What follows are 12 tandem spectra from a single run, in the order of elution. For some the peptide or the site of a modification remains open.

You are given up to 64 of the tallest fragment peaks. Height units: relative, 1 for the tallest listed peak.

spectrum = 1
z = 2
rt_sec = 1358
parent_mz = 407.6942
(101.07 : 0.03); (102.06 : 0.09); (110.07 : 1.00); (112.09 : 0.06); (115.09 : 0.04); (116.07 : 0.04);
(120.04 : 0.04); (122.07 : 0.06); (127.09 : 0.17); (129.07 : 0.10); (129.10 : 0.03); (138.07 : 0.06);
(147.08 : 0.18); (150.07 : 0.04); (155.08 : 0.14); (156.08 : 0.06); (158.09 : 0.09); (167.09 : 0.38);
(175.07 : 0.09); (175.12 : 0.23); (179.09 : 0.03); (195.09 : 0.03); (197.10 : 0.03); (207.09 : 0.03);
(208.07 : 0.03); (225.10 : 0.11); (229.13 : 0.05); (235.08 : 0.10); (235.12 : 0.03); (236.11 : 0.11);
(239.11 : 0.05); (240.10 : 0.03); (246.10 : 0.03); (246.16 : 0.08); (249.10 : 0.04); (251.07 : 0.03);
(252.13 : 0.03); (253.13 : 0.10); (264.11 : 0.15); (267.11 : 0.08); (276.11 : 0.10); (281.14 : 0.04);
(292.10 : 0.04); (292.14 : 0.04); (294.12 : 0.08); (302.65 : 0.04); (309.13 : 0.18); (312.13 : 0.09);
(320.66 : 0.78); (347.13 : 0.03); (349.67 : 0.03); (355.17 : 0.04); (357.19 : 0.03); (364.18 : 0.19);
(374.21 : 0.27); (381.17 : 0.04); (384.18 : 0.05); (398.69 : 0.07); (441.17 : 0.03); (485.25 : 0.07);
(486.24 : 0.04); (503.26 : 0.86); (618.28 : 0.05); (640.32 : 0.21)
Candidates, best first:
1. SSHEQAR (prob. 0.99)
Precursor error: +1.1 ppm
Explained intensity: 67%
Source protein: Filaggrin (FLG, P20930)
Specificity: one end was not made by the enzyme
Interpreted peaks: y1 (175.12), y2 (246.16), y3 (374.21), y4 (503.26), y4++ (252.13), y5 (640.32), y5++ (320.66), y6++ (364.18), b2 (175.07), b3 (312.13), b4 (441.17), y1-NH3 (158.09), y2-NH3 (229.13), y3-NH3 (357.19), y4-H2O (485.25), y6-H2O++ (355.17), b3-H2O (294.12), a2 (147.08), precursor-H2O++ (398.69), int SH-CO (197.10), int SH-H2O (207.09), int SH (225.10), int HE-CO (239.11), int HE-H2O (249.10), int HE (267.11), imm. Q (101.07), imm. E (102.06), imm. H (110.07), imm. R-NH3 (112.09)

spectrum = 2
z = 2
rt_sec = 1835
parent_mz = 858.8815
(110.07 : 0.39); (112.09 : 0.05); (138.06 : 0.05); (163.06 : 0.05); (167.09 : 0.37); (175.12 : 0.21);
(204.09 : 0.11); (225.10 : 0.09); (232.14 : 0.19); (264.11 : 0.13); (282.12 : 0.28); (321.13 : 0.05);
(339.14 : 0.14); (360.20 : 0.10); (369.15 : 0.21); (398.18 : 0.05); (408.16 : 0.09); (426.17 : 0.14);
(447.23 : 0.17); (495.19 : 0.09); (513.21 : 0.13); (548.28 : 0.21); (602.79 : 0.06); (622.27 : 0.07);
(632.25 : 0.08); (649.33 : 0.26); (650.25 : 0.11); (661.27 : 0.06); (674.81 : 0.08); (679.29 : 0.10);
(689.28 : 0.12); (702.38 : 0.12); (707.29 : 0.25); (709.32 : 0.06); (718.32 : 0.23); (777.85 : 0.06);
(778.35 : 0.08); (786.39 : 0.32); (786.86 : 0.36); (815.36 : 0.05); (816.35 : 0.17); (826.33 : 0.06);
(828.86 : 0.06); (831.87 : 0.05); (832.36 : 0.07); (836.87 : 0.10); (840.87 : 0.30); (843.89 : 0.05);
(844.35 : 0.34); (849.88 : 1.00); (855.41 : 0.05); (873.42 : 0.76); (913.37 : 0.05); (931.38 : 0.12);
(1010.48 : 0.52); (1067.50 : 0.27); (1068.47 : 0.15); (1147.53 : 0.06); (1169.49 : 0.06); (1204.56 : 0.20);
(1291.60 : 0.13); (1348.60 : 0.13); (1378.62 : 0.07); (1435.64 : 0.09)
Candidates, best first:
1. SGHSGSH[+57.0215]HSHTTSQGR (prob. 0.70)
2. anything else (prob. 0.30)
Interpreted peaks: y1 (175.12), y2 (232.14), y3 (360.20), y4 (447.23), y5 (548.28), y6 (649.33), y7 (786.39), y8 (873.42), y9 (1010.48), y10 (1204.56), y10++ (602.79), y11 (1291.60), y12 (1348.60), y12++ (674.81), y13 (1435.64), y13++ (718.32), y14++ (786.86), b3 (282.12), b4 (369.15), b5 (426.17), b6 (513.21), b7 (707.29), b8 (844.35), b9 (931.38), b11 (1169.49), b13++ (679.29), y8-H2O (855.41), y13-H2O++ (709.32), y14-H2O++ (777.85), y14-NH3++ (778.35), b3-H2O (264.11), b5-H2O (408.16), b6-H2O (495.19), b7-H2O (689.28), b8-H2O (826.33), b9-H2O (913.37), a5 (398.18), a8 (816.35), precursor-H2O++ (849.88), int HS (225.10), int GSH[+57.0215]-H2O (321.13), int GSH[+57.0215] (339.14), imm. H (110.07), imm. R-NH3 (112.09)

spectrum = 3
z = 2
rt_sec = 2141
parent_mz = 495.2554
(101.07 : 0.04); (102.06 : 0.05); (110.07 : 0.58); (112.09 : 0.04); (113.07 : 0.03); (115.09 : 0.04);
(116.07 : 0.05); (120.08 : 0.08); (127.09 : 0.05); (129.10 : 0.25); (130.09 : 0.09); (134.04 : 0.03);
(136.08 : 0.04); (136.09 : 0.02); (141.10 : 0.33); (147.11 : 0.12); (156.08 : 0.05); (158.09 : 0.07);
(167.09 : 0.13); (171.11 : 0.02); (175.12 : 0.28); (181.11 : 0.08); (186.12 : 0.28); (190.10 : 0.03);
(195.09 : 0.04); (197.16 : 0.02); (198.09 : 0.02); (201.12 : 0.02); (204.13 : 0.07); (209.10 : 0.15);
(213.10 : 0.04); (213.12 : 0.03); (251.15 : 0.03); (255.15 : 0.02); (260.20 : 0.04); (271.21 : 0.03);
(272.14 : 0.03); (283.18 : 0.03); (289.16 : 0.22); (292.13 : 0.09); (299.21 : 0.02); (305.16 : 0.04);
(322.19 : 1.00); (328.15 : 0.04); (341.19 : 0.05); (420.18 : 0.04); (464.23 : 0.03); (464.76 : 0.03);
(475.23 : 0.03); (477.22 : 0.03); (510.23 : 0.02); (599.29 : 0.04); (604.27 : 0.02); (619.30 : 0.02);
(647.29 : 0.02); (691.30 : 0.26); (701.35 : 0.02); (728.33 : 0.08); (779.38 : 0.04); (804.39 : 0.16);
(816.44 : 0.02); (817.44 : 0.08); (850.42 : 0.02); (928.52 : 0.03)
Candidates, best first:
1. [+57.0215]-KLSEADNR (prob. 0.80)
2. K[+57.0215]LSEADNR (prob. 0.10)
Source protein: Translocon-associated protein subunit gamma (SSR3, Q9UNL2)
Interpreted peaks for the first candidate: y1 (175.12), y2 (289.16), y4 (475.23), y5 (604.27), y6 (691.30), y7 (804.39), b1 (186.12), b2 (299.21), b6 (701.35), y1-NH3 (158.09), y2-NH3 (272.14), a2 (271.21), imm. E (102.06), imm. R-NH3 (112.09)

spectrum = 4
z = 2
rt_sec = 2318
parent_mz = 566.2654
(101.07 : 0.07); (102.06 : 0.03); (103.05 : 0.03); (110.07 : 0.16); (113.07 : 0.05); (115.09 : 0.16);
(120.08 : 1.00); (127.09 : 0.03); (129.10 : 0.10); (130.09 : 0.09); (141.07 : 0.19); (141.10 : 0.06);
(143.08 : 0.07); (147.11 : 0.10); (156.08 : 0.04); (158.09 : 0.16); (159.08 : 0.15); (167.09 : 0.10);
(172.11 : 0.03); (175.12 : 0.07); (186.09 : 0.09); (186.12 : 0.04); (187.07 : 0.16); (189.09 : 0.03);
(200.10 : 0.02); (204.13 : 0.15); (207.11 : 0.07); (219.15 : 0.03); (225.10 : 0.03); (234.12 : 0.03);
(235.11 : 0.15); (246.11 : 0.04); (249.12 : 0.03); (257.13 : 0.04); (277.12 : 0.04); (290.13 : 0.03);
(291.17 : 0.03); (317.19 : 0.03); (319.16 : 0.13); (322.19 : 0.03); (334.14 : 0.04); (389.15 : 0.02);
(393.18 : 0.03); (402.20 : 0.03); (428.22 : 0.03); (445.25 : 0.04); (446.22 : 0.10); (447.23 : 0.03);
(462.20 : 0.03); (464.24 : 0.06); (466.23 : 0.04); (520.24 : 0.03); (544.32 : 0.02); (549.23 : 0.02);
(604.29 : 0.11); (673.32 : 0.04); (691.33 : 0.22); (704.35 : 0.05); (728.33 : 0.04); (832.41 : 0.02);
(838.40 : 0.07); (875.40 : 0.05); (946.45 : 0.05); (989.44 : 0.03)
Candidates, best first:
1. AANFE[+57.0215]NHSGK (prob. 0.40)
2. AANFENH[+57.0215]SGK (prob. 0.30)
3. anything else (prob. 0.30)
Interpreted peaks for the first candidate: y1 (147.11), y2 (204.13), y3 (291.17), y4 (428.22), y6 (728.33), y7 (875.40), y8 (989.44), b2 (143.08), b3 (257.13), y1-H2O (129.10), y1-NH3 (130.09), y2-H2O (186.12), a2 (115.09), imm. H (110.07), imm. F (120.08)

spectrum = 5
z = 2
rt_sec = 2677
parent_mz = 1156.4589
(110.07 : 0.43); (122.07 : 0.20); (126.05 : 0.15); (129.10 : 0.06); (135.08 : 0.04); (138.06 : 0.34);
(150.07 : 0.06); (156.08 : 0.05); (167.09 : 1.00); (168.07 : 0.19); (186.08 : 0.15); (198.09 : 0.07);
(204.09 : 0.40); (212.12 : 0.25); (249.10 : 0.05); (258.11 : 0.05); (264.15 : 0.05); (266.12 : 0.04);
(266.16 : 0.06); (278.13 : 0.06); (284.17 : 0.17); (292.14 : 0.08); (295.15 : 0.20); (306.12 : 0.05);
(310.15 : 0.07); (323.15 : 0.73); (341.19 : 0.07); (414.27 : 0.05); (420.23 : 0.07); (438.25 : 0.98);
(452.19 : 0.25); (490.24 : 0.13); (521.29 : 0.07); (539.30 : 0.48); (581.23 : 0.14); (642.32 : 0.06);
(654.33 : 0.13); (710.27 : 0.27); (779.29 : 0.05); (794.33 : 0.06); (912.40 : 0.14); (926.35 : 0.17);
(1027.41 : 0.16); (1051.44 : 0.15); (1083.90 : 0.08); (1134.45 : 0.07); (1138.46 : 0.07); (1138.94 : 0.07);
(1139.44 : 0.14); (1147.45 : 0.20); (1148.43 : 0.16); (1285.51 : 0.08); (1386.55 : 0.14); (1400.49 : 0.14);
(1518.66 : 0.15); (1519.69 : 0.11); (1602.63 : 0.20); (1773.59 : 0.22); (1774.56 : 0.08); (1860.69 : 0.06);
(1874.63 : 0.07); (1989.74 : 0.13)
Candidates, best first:
1. [+57.0215]-HQEEESETEEDEEDTPGHK (prob. 0.50)
2. H[+57.0215]QEEESETEEDEEDTPGHK (prob. 0.25)
3. anything else (prob. 0.25)
Interpreted peaks for the first candidate: y2 (284.17), y3 (341.19), y4 (438.25), y5 (539.30), y6 (654.33), y8 (912.40), y11 (1285.51), y12 (1386.55), y14 (1602.63), y16 (1860.69), y17 (1989.74), b2 (323.15), b3 (452.19), b4 (581.23), b5 (710.27), b7 (926.35), b8 (1027.41), b11 (1400.49), b14 (1773.59), b15 (1874.63), y1-H2O (129.10), y2-H2O (266.16), y4-H2O (420.23), y5-H2O (521.29), y10-H2O (1138.46), y10-NH3 (1139.44), b2-NH3 (306.12), b6-H2O (779.29), a1 (167.09), a2 (295.15), precursor-H2O++ (1147.45), int QE (258.11), int PGH (292.14), imm. H (110.07)

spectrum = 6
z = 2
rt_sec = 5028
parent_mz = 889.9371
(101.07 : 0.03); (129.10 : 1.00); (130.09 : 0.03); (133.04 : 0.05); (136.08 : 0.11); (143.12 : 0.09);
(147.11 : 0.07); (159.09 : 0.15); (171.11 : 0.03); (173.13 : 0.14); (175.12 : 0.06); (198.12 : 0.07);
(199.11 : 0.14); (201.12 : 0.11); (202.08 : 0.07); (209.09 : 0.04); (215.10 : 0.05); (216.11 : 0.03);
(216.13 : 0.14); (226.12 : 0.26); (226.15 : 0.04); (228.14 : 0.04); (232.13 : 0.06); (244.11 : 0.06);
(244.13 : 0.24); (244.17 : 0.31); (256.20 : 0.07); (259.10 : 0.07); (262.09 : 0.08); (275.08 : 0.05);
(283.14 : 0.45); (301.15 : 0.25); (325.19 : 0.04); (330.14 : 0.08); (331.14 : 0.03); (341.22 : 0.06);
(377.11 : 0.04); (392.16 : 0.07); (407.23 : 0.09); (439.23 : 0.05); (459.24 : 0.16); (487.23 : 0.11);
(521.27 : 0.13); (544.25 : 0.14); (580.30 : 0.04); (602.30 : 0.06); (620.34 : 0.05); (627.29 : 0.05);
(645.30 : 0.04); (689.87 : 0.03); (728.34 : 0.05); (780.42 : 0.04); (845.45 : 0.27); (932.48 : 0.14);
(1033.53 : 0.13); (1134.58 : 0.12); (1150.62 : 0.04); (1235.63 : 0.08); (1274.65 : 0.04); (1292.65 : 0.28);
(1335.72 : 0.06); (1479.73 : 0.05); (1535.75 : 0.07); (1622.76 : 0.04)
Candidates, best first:
1. [+57.0215]-VSGWGTTTSPQVNYPK (prob. 0.70)
2. anything else (prob. 0.30)
Interpreted peaks: y1 (147.11), y2 (244.17), y3 (407.23), y4 (521.27), y5 (620.34), y7 (845.45), y8 (932.48), y9 (1033.53), y10 (1134.58), y11 (1235.63), y12 (1292.65), y14 (1535.75), b2 (244.13), b3 (301.15), b4 (487.23), b5 (544.25), b6 (645.30), y1-NH3 (130.09), y12-H2O (1274.65), b2-H2O (226.12), b3-H2O (283.14), b6-H2O (627.29), b7-H2O (728.34), a1 (129.10), a2 (216.13), a4 (459.24), int GW-CO (216.11), int QV (228.14), int GW (244.11), int PQV (325.19), int SGW (331.14), int PQVN (439.23), int PQVNY (602.30), imm. Q (101.07), imm. Y (136.08), imm. W (159.09)

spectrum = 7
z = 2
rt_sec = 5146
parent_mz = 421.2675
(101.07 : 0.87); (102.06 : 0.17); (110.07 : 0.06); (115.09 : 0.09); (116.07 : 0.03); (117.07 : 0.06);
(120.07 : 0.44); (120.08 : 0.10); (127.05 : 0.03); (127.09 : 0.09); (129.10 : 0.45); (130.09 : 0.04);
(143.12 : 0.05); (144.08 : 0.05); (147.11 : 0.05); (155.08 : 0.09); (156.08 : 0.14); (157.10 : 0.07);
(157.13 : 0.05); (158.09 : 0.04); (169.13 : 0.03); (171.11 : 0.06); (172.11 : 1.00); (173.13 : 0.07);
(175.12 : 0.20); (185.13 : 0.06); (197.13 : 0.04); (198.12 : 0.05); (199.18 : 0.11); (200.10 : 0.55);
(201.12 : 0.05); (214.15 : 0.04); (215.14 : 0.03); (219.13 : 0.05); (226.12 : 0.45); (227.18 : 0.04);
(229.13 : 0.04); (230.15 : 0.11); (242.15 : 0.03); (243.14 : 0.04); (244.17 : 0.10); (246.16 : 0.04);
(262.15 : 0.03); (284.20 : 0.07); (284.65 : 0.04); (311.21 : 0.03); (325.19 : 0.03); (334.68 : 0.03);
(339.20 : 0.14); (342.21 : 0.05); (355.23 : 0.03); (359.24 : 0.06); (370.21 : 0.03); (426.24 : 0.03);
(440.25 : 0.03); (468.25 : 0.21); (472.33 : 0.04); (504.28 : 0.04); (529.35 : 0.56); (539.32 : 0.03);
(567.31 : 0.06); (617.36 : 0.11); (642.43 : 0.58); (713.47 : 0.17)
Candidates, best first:
1. [+57.0215]-AAIGLLAR (prob. 0.85)
2. anything else (prob. 0.15)
Precursor error: +2.7 ppm
Explained intensity: 56%
Source protein: Adenine phosphoribosyltransferase (APRT, P07741)
Interpreted peaks: y1 (175.12), y2 (246.16), y3 (359.24), y4 (472.33), y5 (529.35), y6 (642.43), y7 (713.47), b2 (200.10), b4 (370.21), y1-NH3 (158.09), y2-NH3 (229.13), y3-NH3 (342.21), a1 (101.07), a2 (172.11), int IG-CO (143.12), int AI-CO (157.13), int IG (171.11), int AI (185.13), int LL-CO (199.18), int LL (227.18), int AIG (242.15), int IGL (284.20), int AIGL (355.23)

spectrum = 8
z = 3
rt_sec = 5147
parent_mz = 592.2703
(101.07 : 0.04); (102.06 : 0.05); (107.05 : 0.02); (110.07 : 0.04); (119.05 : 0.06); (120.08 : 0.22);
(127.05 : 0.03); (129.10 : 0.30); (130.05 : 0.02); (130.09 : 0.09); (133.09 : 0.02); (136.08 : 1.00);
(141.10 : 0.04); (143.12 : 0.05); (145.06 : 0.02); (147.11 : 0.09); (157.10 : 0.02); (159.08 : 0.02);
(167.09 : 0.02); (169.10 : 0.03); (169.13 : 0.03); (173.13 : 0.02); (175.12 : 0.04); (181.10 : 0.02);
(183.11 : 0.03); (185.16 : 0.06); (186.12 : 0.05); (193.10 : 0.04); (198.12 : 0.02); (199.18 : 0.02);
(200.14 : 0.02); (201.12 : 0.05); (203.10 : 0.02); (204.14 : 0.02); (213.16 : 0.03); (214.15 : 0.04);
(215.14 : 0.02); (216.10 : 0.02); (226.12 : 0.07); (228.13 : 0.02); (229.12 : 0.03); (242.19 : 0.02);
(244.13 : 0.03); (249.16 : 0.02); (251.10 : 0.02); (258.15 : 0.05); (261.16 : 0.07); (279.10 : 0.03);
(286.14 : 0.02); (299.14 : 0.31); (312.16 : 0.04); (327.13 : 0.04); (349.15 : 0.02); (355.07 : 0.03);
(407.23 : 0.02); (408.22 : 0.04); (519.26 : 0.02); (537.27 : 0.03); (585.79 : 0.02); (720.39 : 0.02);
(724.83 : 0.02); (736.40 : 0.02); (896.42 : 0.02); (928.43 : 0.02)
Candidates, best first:
1. YYYDGK[+57.0215]DYIEFNK (prob. 0.40)
2. [+57.0215]-YYYDGKDYIEFNK (prob. 0.15)
3. YYYDGKD[+57.0215]YIEFNK (prob. 0.10)
4. YYYD[+57.0215]GKDYIEFNK (prob. 0.05)
5. anything else (prob. 0.30)
Interpreted peaks for the first candidate: y1 (147.11), y2 (261.16), y3 (408.22), y4 (537.27), y7 (928.43), y9++ (585.79), y11++ (724.83), b2 (327.13), y1-H2O (129.10), y1-NH3 (130.09), y2-NH3 (244.13), y4-H2O (519.26), a2 (299.14), int YD-CO (251.10), int YD (279.10), imm. E (102.06), imm. F (120.08), imm. Y (136.08)

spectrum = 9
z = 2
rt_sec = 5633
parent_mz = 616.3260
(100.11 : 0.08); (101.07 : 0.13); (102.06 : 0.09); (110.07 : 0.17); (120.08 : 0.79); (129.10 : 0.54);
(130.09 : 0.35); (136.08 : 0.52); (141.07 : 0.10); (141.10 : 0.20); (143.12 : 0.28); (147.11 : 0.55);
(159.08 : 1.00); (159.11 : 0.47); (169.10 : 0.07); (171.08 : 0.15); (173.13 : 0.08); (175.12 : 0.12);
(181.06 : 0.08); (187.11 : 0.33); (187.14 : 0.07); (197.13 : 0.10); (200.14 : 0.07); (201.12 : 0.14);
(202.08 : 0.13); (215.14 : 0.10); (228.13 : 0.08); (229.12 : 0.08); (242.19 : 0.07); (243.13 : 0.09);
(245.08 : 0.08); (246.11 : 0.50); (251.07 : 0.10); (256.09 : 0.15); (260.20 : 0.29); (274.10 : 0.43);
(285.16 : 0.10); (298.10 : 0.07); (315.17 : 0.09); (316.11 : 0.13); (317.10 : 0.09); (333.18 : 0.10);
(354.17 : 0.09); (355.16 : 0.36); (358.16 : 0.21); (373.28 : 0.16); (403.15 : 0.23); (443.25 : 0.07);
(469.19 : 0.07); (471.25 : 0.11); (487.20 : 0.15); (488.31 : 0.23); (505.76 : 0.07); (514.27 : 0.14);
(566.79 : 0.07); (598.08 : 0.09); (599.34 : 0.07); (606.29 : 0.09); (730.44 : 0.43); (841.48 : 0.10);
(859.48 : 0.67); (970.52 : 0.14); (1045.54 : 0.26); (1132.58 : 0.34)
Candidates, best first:
1. VSE[+57.0215]EIEDIIK (prob. 0.75)
2. anything else (prob. 0.25)
Interpreted peaks: y1 (147.11), y2 (260.20), y3 (373.28), y4 (488.31), y6 (730.44), y7 (859.48), y8 (1045.54), y9 (1132.58), y9++ (566.79), b2 (187.11), y1-H2O (129.10), y1-NH3 (130.09), y2-H2O (242.19), y5-H2O (599.34), y8-H2O++ (514.27), b2-H2O (169.10), b3-H2O (355.16), a2 (159.11), int IED (358.16), int SE[+57.0215]E (403.15), int IEDI (471.25), int EIED (487.20), imm. E (102.06)

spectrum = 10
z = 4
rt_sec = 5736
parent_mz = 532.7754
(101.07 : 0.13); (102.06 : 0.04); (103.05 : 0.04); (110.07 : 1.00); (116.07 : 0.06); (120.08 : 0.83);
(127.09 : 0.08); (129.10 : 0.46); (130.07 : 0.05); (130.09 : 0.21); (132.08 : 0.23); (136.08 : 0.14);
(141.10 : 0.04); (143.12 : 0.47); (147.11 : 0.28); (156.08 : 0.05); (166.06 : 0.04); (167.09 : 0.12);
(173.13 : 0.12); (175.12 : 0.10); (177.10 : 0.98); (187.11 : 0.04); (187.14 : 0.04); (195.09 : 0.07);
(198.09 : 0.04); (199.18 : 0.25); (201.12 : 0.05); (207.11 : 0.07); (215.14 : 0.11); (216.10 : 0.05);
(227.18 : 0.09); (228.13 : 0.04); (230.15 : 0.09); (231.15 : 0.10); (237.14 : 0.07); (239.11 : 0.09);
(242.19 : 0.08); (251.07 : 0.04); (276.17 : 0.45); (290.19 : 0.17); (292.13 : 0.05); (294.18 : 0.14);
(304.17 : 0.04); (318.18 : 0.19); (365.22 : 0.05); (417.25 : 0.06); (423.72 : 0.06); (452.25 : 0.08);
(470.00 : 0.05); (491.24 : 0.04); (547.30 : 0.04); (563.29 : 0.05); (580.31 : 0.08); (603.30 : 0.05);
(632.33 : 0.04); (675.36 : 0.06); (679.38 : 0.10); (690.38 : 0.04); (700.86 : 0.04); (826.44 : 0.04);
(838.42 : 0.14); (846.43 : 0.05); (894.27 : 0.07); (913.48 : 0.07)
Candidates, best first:
1. [+57.0215]-FVHTSVHGVGHSFVQSAFK (prob. 0.65)
2. anything else (prob. 0.35)
Interpreted peaks: y1 (147.11), y2 (294.18), y3 (365.22), y4 (452.25), y5 (580.31), y6 (679.38), y7 (826.44), y8 (913.48), y12++ (632.33), y13++ (700.86), y16+++ (563.29), b2 (304.17), y1-H2O (129.10), y1-NH3 (130.09), a1 (177.10), a2 (276.17), int HG-CO (167.09), int SV (187.11), int HG (195.09), int QS-H2O (198.09), int QS (216.10), int VQ (228.13), int VH (237.14), int HT (239.11), imm. Q (101.07), imm. H (110.07), imm. F (120.08)

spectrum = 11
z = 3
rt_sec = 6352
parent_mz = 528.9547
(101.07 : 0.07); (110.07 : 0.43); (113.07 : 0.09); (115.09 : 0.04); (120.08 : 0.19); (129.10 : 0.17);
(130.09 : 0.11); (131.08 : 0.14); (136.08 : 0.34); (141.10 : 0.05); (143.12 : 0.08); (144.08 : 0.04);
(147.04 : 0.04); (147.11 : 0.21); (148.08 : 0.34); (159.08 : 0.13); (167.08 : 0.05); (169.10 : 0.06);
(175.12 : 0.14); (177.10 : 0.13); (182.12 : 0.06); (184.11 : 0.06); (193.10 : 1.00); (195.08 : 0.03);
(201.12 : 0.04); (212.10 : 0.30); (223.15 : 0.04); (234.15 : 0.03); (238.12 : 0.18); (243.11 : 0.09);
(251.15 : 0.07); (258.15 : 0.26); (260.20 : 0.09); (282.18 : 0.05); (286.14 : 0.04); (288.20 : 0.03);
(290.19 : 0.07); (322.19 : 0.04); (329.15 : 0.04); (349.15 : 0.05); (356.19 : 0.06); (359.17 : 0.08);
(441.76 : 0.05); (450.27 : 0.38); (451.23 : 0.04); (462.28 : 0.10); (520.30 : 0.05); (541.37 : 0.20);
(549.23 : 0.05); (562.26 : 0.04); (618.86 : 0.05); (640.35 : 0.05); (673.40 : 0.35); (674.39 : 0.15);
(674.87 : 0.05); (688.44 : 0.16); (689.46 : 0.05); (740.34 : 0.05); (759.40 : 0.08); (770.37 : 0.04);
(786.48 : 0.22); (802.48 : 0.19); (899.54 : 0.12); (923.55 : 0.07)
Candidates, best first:
1. [+57.0215]-YQEALHLGSQLLR (prob. 0.65)
2. anything else (prob. 0.35)
Interpreted peaks: y1 (175.12), y2 (288.20), y6 (673.40), y7 (786.48), y8 (923.55), y8++ (462.28), y11++ (618.86), b2 (349.15), b4 (549.23), a1 (193.10), int LGS (258.15), int ALH (322.19), int QEA (329.15), int EALH (451.23), imm. Q (101.07), imm. H (110.07), imm. Y (136.08)

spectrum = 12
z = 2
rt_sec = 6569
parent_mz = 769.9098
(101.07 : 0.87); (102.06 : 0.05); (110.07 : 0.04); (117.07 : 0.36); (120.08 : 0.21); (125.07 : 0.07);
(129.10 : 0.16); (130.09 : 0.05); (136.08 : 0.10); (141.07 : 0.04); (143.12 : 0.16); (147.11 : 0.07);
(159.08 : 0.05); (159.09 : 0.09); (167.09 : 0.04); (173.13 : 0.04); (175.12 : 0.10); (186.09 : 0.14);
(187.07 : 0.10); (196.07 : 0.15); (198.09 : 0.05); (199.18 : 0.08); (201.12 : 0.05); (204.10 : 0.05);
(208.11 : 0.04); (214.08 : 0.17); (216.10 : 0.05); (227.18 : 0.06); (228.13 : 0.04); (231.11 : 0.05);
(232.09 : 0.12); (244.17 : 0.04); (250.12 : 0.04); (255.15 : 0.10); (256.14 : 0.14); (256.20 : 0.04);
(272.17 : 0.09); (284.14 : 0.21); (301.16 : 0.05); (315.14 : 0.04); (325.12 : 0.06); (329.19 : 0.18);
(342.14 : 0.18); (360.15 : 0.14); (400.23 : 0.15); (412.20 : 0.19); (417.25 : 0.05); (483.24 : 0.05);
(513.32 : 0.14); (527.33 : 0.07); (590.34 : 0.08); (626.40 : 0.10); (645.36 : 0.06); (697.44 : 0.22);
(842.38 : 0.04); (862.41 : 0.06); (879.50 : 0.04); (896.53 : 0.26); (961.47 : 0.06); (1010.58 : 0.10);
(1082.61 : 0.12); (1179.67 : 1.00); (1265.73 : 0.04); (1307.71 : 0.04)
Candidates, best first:
1. [+57.0215]-SSQPWQAALLAGPR (prob. 0.70)
2. anything else (prob. 0.30)
Interpreted peaks: y1 (175.12), y2 (272.17), y3 (329.19), y4 (400.23), y5 (513.32), y6 (626.40), y7 (697.44), y9 (896.53), y10 (1082.61), y11 (1179.67), y11++ (590.34), b2 (232.09), b3 (360.15), b7 (842.38), y2-NH3 (255.15), y9-NH3 (879.50), b2-H2O (214.08), b3-H2O (342.14), a1 (117.07), a2 (204.10), int SQ-H2O (198.09), int LL-CO (199.18), int SQ (216.10), int LL (227.18), int PW-CO (256.14), int PW (284.14), int WQ (315.14), int QPW (412.20), int PWQA (483.24), imm. Q (101.07), imm. W (159.09)

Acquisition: The sample was taken from Homo sapiens. The sample: material: skin stratum corneum (tape strip); clinical group: actinic keratosis lesion. Enzymatic digestion was performed using trypsin. Instrument and fragmentation method: Q Exactive, HCD.